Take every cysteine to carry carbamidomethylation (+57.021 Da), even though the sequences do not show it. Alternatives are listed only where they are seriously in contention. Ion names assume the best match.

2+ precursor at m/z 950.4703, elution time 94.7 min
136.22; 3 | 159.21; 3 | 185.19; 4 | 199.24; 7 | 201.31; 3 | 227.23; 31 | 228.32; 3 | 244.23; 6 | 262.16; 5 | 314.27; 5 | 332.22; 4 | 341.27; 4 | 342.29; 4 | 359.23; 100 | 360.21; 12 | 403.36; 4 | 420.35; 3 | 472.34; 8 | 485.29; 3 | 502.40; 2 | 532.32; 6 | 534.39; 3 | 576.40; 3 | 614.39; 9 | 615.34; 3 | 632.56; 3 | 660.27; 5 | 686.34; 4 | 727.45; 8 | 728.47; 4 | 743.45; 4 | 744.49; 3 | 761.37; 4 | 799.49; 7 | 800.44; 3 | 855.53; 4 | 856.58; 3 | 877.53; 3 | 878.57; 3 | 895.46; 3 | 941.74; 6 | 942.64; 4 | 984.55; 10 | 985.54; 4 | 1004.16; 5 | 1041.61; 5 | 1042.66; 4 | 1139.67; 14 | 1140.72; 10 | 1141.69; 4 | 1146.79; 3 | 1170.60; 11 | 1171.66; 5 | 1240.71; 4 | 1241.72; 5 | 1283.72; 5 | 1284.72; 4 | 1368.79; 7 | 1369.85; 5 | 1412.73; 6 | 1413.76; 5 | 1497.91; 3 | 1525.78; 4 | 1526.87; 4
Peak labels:
  159.21 Imm-W
  185.19 b2
  314.27 b3-H2O
  332.22 b3
  420.35 y3
  532.32 b5
  534.39 y4
  660.27 b7
  743.45 b8-H2O
  761.37 b8
  877.53 y7-H2O
  878.57 y7-NH3
  895.46 y7
  1139.67 y9
  1140.72 y9 isotope
  1240.71 y10
  1368.79 y12
  1369.85 y12 isotope
  1497.91 y13
ID: PSFAEGATPFFTLNWSK
How sure: almost certain
PTMs: none
Error: +3.0 ppm
Explained intensity: 21%
Backbone bonds with an ion: 9 of 16
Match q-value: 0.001
Precursor neutral mass: 1898.926 Da
Cleavage: one end was not made by the enzyme
Order taken from the database: P1-S2, G6-A7, P9-F10, F11-L13, W15-K17

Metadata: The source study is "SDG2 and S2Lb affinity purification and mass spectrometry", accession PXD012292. The sample under study is from Arabidopsis thaliana. Anti-GFP or anti-MYC trap immunoprecipitation from 10-day-old seedlings in modified RIPA buffer; single SDS-PAGE gel slice, in-gel trypsin/LysC digestion; nanoLC C18 100-min gradient on Orbitrap Fusion, HCD MS/MS in ion trap. The sample: material: seedlings; time: 10 days old. Protein digestion was performed with trypsin. The experiment used Orbitrap Fusion as its mass spectrometer. Fragment masses are of low resolution, good to about 0.5 m/z.